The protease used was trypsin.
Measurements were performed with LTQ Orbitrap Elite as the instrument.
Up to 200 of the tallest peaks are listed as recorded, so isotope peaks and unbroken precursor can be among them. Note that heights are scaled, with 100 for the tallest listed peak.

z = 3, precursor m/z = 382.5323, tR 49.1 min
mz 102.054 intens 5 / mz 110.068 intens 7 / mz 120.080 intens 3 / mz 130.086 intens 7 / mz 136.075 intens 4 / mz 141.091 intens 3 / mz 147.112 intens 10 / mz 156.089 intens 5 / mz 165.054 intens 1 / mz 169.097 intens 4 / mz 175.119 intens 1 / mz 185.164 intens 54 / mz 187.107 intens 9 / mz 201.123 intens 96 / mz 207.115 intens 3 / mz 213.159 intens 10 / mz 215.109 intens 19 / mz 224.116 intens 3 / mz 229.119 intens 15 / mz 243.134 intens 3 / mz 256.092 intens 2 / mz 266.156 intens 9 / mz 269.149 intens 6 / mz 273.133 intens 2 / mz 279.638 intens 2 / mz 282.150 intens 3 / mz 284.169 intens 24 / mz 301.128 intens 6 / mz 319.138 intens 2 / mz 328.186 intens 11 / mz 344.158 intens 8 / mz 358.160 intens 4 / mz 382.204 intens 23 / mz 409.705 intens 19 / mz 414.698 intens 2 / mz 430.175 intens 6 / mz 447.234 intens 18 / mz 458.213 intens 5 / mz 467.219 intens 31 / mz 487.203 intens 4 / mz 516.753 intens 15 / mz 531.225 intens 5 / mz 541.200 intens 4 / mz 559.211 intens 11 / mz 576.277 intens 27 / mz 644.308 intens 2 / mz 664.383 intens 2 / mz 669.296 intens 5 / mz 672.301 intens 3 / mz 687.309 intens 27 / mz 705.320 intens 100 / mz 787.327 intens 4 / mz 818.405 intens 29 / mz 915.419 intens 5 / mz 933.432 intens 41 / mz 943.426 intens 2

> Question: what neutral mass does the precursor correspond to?
Computed: 1144.575 Da. Method: (m/z − 1.00728) × 3.

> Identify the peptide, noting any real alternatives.
LVDIEEYHK
Confidence in the match: 99%

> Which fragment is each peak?
- y1 +K, 147.11
- y2 +H, 284.17
- y3 +Y, 447.23
- y4 +E, 576.28
- y5 +E, 705.32
- y6 +I, 818.41
- y6^2+, 409.71
- y7 +D, 933.43
- y7^2+, 467.22
- y8^2+ +V, 516.75
- b2 +LV, 213.16
- b3 +D, 328.19
- y1-NH3, 130.09
- y4-H2O^2+, 279.64
- y5-H2O, 687.31
- y5-H2O^2+, 344.16
- y7-H2O, 915.42
- y7-H2O^2+, 458.21
- a2, 185.16
- internal DI-CO, 201.12
- internal DI, 229.12
- internal IE, 243.13
- internal YH-CO, 273.13
- internal YH, 301.13
- internal DIE, 358.16
- internal EYH, 430.18
- internal DIEE, 487.20
- internal EEYH, 559.21
- imm(E), 102.05
- imm(Y), 136.08